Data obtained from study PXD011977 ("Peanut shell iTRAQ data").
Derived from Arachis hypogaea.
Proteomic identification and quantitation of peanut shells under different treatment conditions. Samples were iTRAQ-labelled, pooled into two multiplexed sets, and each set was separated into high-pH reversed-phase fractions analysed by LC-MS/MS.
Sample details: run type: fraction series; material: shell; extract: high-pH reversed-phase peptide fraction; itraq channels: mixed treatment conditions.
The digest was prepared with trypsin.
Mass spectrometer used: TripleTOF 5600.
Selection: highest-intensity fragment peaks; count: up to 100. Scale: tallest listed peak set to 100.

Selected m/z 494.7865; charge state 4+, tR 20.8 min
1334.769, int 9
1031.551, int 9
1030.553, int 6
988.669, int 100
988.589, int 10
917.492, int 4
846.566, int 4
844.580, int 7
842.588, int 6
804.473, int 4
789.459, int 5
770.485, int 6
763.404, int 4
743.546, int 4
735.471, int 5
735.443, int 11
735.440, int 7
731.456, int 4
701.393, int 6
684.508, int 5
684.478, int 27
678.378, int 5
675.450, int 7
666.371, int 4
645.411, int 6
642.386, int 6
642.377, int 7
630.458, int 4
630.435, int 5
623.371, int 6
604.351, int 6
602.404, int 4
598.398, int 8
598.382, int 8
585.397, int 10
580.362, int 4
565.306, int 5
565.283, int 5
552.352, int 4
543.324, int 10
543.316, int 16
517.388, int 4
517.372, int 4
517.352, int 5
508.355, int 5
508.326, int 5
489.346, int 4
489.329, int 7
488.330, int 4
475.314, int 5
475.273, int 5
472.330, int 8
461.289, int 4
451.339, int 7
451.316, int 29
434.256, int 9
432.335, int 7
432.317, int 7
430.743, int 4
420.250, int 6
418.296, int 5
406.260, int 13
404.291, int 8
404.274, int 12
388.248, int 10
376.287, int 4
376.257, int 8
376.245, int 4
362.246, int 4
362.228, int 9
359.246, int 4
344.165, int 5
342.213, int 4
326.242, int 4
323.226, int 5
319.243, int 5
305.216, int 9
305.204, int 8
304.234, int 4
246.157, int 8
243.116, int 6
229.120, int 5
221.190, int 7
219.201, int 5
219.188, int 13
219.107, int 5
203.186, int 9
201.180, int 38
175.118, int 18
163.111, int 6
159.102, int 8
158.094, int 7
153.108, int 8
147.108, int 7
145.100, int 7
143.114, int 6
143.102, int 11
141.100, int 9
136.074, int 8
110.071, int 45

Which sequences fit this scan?
(itraq8)-THVFAGNPLHFK(itraq8) [confident]

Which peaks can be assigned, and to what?
imm(H) 110.071
b1 406.260
b5(2+) 430.743
y1 451.316
b2 543.316
y2 598.382
b3 642.386
y3 735.443
b11(2+) 763.404
b4 789.459
b7 1031.551
y9 1334.769